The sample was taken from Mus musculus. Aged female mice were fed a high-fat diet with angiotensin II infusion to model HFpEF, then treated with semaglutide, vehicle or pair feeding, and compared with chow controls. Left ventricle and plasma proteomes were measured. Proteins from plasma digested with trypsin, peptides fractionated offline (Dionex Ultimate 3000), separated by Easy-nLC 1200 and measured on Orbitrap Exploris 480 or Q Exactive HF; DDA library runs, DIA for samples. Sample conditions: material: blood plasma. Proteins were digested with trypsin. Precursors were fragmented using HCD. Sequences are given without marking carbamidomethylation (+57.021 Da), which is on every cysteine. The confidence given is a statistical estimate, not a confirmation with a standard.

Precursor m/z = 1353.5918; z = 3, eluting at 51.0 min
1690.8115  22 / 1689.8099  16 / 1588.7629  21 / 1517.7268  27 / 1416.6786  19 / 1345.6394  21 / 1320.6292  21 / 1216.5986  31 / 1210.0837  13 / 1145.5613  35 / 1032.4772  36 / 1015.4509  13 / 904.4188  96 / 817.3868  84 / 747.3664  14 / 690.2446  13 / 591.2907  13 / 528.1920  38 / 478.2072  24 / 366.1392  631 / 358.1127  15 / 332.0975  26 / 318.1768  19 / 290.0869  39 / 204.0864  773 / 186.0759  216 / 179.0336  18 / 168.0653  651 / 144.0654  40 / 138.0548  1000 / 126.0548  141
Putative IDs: no peptide assigned
Neutral mass: 4057.754 Da